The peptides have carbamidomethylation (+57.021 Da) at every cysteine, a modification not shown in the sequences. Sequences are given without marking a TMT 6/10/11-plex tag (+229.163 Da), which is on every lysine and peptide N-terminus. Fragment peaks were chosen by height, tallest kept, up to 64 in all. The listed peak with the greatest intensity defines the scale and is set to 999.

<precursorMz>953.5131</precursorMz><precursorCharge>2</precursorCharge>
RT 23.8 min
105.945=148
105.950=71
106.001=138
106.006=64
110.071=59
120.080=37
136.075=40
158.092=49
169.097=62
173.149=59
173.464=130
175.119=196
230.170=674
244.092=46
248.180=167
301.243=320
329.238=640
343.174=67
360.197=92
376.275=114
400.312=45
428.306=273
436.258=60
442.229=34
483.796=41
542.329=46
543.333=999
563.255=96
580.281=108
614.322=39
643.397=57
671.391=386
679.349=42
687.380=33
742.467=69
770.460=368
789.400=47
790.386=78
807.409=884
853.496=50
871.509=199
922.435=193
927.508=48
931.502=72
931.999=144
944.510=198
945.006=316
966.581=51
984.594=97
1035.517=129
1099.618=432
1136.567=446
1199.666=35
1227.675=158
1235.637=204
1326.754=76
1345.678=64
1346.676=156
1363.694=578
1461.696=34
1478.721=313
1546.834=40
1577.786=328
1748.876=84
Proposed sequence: unknown

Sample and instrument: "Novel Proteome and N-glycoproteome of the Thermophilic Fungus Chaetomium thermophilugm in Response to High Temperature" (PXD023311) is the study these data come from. Organism of origin: Thermochaetoides thermophila. Conditions of this sample: strain: CGMCC 3.17990; material: mycelium; medium: CCM medium; time: 3 days growth; temperature: 30, 50 and 55 °C mixed in one TMT set; fraction: 2. The peptides come from proteins digested with trypsin. The peptide ions were fragmented by HCD; the mass spectrometer was Q Exactive Plus.